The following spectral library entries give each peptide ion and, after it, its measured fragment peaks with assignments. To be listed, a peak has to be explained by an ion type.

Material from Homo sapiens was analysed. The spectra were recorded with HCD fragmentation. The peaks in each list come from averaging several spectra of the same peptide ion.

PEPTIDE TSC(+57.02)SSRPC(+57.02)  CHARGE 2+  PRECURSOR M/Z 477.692
[766.295, 100.0%] [y6]
[606.265, 95.8%] [y5]
[519.233, 33.5%] [y4]
[161.092, 33.0%] [a2]
[276.100, 24.3%] [y2]
[133.042, 24.2%] [imm C(cam)]
[189.086, 18.2%] [b2]
[853.326, 16.9%] [y7]
[383.652, 10.6%] [y6^2]
[248.069, 8.3%] [SC(+57.02) internal]
[374.647, 7.2%] [y6-H2O^2]
[749.269, 6.8%] [y6-NH3]
[220.074, 6.5%] [SC(+57.02)-CO internal]
[835.321, 5.8%] [y7-H2O]
[331.105, 5.7%] [b3-H2O]
[432.203, 5.1%] [y3]
[179.047, 4.9%] [y1]
[679.279, 4.8%] [b6]
[588.252, 4.0%] [y5-H2O]
Match confidence: 0.99

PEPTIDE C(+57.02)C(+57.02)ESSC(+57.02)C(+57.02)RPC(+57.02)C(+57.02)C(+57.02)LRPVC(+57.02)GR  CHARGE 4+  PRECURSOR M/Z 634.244
[738.635, 100.0%] [y17^3]
[695.621, 64.2%] [y16^3]
[791.979, 41.0%] [y18^3]
[133.043, 34.7%] [a1]
[630.242, 29.1%] [precursor-NH3^4+i]
[666.611, 26.1%] [y15^3]
[717.815, 24.7%] [y11^2]
[629.992, 24.7%] [precursor-NH3^4]
[588.292, 18.8%] [y5]
[629.741, 17.6%] [precursor-H2O^4]
[321.068, 16.4%] [b2]
[637.600, 13.5%] [y14^3]
[175.119, 10.0%] [y1]
[589.279, 9.3%] [y9^2]
[477.170, 8.1%] [C(+57.02)C(+57.02)R internal]
[530.914, 7.5%] [y12^3]
[584.590, 6.3%] [y13^3+i]
[509.259, 6.1%] [y8^2]
[450.112, 5.0%] [b3]
[429.243, 4.9%] [y7^2]
[372.701, 4.9%] [y6^2]
[293.074, 4.6%] [a2]
[584.258, 4.5%] [y13^3]
[112.087, 3.9%] [imm R-NH3]
[867.367, 3.2%] [y13-NH3^2]
Match confidence: 0.99

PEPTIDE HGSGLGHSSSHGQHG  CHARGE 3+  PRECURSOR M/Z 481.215
[110.072, 100.0%] [imm H]
[213.098, 16.6%] [y2]
[195.088, 15.9%] [b2]
[509.246, 13.5%] [b6]
[323.656, 6.0%] [b7^2]
[796.332, 5.7%] [y8]
[167.093, 4.3%] [a2]
[491.234, 4.2%] [b6-H2O]
[398.177, 3.4%] [y4]
[323.146, 3.1%] [y3-H2O]
[452.225, 2.7%] [b5]
[709.301, 2.7%] [y7]
[535.238, 2.5%] [y5]
[367.172, 2.5%] [b8^2]
[551.247, 2.2%] [b12^2]
[615.276, 2.2%] [b13^2]
[622.269, 2.1%] [y6]
[225.098, 1.8%] [HS internal]
[282.120, 1.7%] [b3]
[606.266, 1.7%] [b13-H2O^2]
[381.153, 1.7%] [y4-NH3]
[424.230, 1.6%] [a5]
[358.167, 1.6%] [b8-H2O^2]
[339.140, 1.5%] [b4]
[907.398, 1.4%] [b10]
[889.389, 1.4%] [b10-H2O]
[475.544, 1.4%] [precursor-NH3^3]
[475.213, 1.4%] [precursor-H2O^3]
[643.780, 1.3%] [y14-H2O^2]
[779.307, 1.3%] [y8-NH3]
[652.790, 1.2%] [y14^2]
[264.109, 1.1%] [b3-H2O]
[101.071, 1.1%] [imm Q]
[495.711, 1.1%] [y10^2]
[401.681, 1.1%] [b9-H2O^2]
[536.232, 1.1%] [y5+i]
Match confidence: 0.99